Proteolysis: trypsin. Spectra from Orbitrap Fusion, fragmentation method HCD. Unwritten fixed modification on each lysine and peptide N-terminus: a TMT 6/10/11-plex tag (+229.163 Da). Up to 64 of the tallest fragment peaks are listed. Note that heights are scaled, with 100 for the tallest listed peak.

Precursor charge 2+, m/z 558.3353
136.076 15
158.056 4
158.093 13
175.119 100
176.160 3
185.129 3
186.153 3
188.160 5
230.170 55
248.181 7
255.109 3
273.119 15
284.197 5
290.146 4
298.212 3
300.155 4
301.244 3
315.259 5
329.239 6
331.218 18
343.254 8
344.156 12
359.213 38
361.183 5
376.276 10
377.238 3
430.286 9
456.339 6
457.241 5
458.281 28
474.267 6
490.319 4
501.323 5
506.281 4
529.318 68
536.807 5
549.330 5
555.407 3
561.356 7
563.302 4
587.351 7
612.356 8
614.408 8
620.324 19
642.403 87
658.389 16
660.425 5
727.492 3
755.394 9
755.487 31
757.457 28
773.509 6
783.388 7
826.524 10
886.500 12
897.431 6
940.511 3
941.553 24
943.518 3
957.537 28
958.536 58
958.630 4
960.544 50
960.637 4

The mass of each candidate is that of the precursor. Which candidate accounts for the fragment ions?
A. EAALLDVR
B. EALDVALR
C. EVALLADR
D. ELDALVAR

C

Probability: 99%
Peak identities: 175.119 y1, 290.146 y2, 361.183 y3, 474.267 y4, 587.351 y5, 658.389 y6, 757.457 y7, 359.213 b1, 458.281 b2, 529.318 b3, 642.403 b4, 755.487 b5, 826.524 b6, 941.553 b7, 158.093 y1-17, 273.119 y2-17, 344.156 y3-17, 457.241 y4-17, 331.218 a1, 430.286 a2, 501.323 a3, 614.408 a4, 727.492 a5, 549.330 parent-18(2+), 185.129 int AL, 284.197 int VAL, 298.212 int ALL, 300.155 int LAD, 230.170 intact tag